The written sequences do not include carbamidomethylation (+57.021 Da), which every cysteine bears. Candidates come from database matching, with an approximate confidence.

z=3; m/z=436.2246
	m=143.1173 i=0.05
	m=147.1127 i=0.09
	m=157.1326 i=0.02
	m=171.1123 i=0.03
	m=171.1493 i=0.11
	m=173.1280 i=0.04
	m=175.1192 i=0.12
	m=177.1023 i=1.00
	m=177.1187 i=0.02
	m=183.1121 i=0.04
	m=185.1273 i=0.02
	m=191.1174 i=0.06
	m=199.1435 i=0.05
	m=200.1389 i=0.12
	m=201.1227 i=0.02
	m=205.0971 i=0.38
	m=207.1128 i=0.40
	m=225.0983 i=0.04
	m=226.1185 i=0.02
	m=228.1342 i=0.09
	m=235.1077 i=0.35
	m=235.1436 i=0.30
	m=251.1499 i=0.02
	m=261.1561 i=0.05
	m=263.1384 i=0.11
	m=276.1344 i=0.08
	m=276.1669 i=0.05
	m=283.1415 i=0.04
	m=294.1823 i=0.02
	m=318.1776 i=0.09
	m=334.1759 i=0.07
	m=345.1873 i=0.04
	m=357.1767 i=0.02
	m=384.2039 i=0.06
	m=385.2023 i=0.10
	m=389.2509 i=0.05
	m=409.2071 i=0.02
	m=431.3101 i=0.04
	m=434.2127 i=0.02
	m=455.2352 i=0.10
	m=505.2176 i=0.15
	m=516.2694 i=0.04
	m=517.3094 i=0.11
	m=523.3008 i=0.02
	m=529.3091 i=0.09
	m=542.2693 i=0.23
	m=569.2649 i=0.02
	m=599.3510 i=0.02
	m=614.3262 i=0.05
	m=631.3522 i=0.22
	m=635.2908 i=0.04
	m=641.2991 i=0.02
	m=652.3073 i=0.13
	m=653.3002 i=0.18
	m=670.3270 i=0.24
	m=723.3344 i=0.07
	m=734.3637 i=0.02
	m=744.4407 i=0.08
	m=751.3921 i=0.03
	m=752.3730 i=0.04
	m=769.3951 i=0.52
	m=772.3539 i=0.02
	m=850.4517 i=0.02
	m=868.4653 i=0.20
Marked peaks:
* 177.1023 = a2+
* 769.3951 = y7+
* 207.1128 = internal AY-CO
* 205.0971 = b2+
* 235.1077 = internal AY
* 235.1436 = internal YV-CO
* 670.3270 = y6+
* 542.2693 = y5+
* 868.4653 = y8+
* 653.3002 = y6-NH3+
* 200.1389 = internal VQ-CO
* 171.1493 = internal VV-CO
* 263.1384 = internal YV
* 385.2023 = y7++
* 455.2352 = y4+
* 318.1776 = y3+
* 228.1342 = internal VQ
* 147.1127 = y1+
* 276.1344 = b3+
* 334.1759 = internal AYV
* 199.1435 = internal VV
* 261.1561 = y2+
* 225.0983 = internal SH
* 752.3730 = y7-NH3+
* 516.2694 = y9++
* 751.3921 = y7-H2O+
* 850.4517 = y8-H2O+
Candidate: GFAYVVQSHGNK [secure]
PTMs: none
Molecular formula: C59H87N17O17
Precursor mass error: +4.1 ppm
Bonds covered: 10 of 11
Specificity: one end was not made by the enzyme

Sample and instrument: Source organism: Arabidopsis thaliana. Recorded for this sample: strain: Columbia-0; material: germinating seeds; genotype: wild type; extract: total protein, chloroform/methanol precipitation, tryptic digest. The peptides result from digestion with trypsin. Spectra were acquired by HCD fragmentation; the instrument was Q Exactive HF.